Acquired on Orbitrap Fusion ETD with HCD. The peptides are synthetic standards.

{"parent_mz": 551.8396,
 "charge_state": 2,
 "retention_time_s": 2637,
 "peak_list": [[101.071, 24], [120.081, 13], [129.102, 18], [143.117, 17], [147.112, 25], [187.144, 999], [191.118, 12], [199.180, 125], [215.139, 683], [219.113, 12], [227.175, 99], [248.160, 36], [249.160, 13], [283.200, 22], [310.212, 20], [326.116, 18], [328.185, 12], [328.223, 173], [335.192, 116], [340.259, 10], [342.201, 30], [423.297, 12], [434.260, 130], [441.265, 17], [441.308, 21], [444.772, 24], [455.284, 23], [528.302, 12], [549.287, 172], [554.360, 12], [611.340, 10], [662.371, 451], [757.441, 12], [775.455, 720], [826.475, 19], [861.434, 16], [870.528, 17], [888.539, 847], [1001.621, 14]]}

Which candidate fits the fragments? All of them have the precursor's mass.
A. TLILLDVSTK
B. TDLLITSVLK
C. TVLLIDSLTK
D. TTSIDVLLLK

TLILLDVSTK, option A.

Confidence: very high, 99%
What each peak is:
m/z 147.112: y(1)
m/z 248.160: y(2)
m/z 335.192: y(3)
m/z 434.260: y(4)
m/z 549.287: y(5)
m/z 662.371: y(6)
m/z 775.455: y(7)
m/z 888.539: y(8)
m/z 444.772: y(8)++
m/z 1001.621: y(9)
m/z 215.139: b(2)
m/z 328.223: b(3)
m/z 441.308: b(4)
m/z 129.102: y(1)-H2O
m/z 757.441: y(7)-H2O
m/z 870.528: y(8)-H2O
m/z 310.212: b(3)-H2O
m/z 423.297: b(4)-H2O
m/z 187.144: a(2)
m/z 199.180: int(LI-CO)
m/z 227.175: int(LI)
m/z 328.185: int(LDV)
m/z 340.259: int(LIL)
m/z 342.201: int(LLD)
m/z 441.265: int(LLDV)
m/z 455.284: int(ILLD)
m/z 249.160: y(2) isotope